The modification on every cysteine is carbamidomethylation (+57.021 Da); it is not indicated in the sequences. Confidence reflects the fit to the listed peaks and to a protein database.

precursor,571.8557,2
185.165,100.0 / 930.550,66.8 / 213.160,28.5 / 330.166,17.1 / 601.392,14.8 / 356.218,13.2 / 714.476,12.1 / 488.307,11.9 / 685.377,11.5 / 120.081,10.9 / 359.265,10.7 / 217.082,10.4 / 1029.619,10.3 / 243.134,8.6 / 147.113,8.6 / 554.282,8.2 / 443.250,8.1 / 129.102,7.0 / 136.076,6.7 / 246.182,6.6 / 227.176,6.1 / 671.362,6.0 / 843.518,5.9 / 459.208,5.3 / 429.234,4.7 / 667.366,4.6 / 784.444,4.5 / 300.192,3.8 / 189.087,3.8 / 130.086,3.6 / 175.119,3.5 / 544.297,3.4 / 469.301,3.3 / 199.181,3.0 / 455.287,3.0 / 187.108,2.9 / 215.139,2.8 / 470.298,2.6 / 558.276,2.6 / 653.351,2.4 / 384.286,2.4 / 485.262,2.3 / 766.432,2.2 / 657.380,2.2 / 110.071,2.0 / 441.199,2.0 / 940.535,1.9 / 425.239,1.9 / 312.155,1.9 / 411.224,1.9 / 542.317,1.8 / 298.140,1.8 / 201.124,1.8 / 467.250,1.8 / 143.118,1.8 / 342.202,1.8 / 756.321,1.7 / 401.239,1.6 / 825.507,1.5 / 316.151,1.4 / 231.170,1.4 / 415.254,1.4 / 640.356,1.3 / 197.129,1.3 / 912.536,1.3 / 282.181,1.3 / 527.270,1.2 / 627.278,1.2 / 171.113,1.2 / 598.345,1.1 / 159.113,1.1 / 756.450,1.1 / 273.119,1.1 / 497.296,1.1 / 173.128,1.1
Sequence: IVSEIIELVK
Confidence: 99%
Other candidates: none
Calculated monoisotopic mass: 1141.6958 Da | Precursor mass error: +0.9 ppm | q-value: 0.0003 | Measured neutral mass: 1141.697 Da | Residues whose order the peaks leave open: none
Annotated peaks: 147.113 [y1], 246.182 [y2], 359.265 [y3], 488.307 [y4], 601.392 [y5], 714.476 [y6], 843.518 [y7], 930.550 [y8], 1029.619 [y9], 213.160 [b2], 300.192 [b3], 429.234 [b4], 542.317 [b5], 784.444 [b7], 129.102 [y1-H2O], 130.086 [y1-NH3], 470.298 [y4-H2O], 825.507 [y7-H2O], 912.536 [y8-H2O], 282.181 [b3-H2O], 411.224 [b4-H2O], 766.432 [b7-H2O], 185.165 [a2], 401.239 [a4], 756.450 [a7], 159.113 [internal VS-CO], 187.108 [internal VS], 189.087 [internal SE-CO], 199.181 [internal II-CO], 215.139 [internal EI-CO], 217.082 [internal SE], 227.176 [internal II], 243.134 [internal EI], 298.140 [internal VSE-H2O], 312.155 [internal SEI-H2O], 316.151 [internal VSE], 330.166 [internal SEI], 342.202 [internal ELV], 356.218 [internal EII], 443.250 [internal SEII], 455.287 [internal IELV], 469.301 [internal IIEL], 485.262 [internal EIIE]

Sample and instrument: Proteolysis: trypsin. Instrument = Orbitrap Exploris 480; fragmentation = HCD.